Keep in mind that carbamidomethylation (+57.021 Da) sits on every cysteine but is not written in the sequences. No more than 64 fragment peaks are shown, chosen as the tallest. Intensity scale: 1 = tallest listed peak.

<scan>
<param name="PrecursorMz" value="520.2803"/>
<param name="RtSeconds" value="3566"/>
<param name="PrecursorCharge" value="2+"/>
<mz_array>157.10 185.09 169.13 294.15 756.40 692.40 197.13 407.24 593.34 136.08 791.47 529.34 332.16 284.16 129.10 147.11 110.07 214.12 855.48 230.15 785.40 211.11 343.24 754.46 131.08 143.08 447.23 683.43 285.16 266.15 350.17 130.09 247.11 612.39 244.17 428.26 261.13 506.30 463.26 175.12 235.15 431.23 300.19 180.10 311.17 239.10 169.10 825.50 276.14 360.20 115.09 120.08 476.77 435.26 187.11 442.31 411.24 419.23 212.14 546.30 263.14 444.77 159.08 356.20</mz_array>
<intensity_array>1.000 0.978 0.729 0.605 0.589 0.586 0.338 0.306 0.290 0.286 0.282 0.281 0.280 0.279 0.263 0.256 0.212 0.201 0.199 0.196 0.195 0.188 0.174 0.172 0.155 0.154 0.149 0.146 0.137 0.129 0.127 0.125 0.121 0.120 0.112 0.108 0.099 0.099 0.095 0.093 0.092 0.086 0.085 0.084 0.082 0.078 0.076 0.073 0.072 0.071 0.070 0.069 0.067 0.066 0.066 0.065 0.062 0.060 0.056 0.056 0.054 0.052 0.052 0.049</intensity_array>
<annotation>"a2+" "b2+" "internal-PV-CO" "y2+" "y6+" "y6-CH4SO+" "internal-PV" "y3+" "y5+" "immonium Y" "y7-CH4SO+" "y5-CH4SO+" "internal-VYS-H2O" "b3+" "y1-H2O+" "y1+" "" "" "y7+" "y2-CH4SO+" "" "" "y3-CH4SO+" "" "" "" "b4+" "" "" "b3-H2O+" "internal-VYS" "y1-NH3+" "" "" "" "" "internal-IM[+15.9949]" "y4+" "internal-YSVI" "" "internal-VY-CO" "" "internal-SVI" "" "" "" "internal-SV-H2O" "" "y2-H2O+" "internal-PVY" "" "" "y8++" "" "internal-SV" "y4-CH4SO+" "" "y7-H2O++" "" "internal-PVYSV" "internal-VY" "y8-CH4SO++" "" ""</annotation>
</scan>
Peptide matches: {"SPVYSVIM[+15.9949]K": "99%"}
Chemical formula: C47H78N10O14S
Monoisotopic mass: 1038.5420 Da
Taxon: Bombyx mori
Precursor neutral mass: 1038.546 Da
Cleavage: one end was not made by the enzyme
Stretches of unproven order: none

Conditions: The sample derives from Bombyx mori. Protein cleavage by trypsin. These are HCD spectra acquired on Orbitrap Exploris 480.